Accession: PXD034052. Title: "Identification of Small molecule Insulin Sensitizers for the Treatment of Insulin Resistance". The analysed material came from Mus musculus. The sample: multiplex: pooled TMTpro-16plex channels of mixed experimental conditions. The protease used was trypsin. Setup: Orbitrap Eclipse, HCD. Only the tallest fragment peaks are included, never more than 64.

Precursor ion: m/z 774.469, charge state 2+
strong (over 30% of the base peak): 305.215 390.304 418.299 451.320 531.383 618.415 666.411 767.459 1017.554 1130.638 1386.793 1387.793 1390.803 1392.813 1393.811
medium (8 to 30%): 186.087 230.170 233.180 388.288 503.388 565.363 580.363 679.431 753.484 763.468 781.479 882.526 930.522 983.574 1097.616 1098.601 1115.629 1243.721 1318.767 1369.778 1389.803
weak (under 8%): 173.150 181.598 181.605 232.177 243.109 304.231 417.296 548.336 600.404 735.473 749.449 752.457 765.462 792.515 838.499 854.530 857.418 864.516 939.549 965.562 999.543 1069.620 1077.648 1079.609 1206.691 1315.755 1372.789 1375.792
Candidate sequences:
1) [TMTpro]-LISYTTNK[TMTpro], 0.99
Modifications: a TMTpro tag on the N-terminus and a TMTpro tag on K8 | Calculated mass: 1546.9216 Da | Bond coverage: 7 of 7 | Source protein: Cell division control protein 42 homolog (Cdc42, P60766) | Taxon: Mus musculus | Residues the ladder does not order: none
Ion assignments: b1 at 418.299, b2 at 531.383, y6 at 1017.554, y1 at 451.320, intact tag at 305.215, y4 at 767.459, b3 at 618.415, a1 at 390.304, y3 at 666.411, y7 at 1130.638, b5 at 882.526, y2 at 565.363, b4 at 781.479, y5 at 930.522, a4 at 753.484, b7 at 1097.616, b4-H2O at 763.468, a2 at 503.388, b6 at 983.574, b3-H2O at 600.404, b6-H2O at 965.562, b5-H2O at 864.516, prec-H2O++ at 765.462, y6-H2O at 999.543, a5 at 854.530, b7-H2O at 1079.609, y2-NH3 at 548.336, a7 at 1069.620, y4-H2O at 749.449